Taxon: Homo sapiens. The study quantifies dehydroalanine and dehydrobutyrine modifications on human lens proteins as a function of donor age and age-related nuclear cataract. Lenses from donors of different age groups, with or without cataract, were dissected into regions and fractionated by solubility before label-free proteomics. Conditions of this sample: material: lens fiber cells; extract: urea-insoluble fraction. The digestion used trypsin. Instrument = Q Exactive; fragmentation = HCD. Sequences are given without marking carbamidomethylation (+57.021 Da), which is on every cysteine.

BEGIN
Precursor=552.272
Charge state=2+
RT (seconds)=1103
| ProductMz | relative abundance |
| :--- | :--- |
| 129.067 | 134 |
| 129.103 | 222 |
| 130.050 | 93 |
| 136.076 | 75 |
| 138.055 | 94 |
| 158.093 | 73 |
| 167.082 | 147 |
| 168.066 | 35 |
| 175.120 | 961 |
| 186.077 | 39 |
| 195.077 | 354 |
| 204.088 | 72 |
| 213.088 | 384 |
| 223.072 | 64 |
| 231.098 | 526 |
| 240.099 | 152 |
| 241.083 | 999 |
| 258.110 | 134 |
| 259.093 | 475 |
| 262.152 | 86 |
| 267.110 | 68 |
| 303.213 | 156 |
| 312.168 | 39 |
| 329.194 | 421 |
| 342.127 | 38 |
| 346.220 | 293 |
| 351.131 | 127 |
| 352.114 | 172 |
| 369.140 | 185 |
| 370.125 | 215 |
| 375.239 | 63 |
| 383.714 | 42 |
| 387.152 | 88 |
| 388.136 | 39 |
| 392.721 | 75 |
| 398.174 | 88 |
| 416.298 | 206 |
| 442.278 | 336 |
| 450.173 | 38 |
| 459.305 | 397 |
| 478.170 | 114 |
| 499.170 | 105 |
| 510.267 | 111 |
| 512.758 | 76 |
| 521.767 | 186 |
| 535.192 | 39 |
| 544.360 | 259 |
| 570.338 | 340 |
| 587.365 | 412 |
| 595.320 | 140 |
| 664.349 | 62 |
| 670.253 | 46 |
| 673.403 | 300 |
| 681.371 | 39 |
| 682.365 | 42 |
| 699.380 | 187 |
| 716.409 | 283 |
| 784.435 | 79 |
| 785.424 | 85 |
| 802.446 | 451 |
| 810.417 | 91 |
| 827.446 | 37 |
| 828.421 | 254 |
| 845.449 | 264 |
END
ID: EEEEQLK(carb)R
Confidence: 0.90
PTMs: carbamylation on K7; Formula: C44H74N14O19; Calculated mass: 1102.5255 Da; Matched intensity: 59%; Cleavages seen: 6 of 7; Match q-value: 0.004; Protein match: Gap junction alpha-3 protein (GJA3, Q9Y6H8); Location: 110-117; Protein's organism: Homo sapiens; Precursor neutral mass: 1102.529 Da; Order not shown by the fragments: none
Ions assigned: 158.093 is y1-NH3+ | 175.120 is y1+ | 231.098 is a2+ | 240.099 is int EQ-H2O | 241.083 is b2-H2O+ | 258.110 is int EQ | 259.093 is b2+ | 329.194 is y2-NH3+ | 346.220 is y2+ | 369.140 is int EEQ-H2O | 370.125 is b3-H2O+ | 387.152 is int EEQ | 388.136 is b3+ | 442.278 is y3-NH3+ | 459.305 is y3+ | 499.170 is b4-H2O+ | 570.338 is y4-NH3+ | 587.365 is y4+ | 699.380 is y5-NH3+ | 716.409 is y5+ | 827.446 is y6-H2O+ | 828.421 is y6-NH3+ | 845.449 is y6+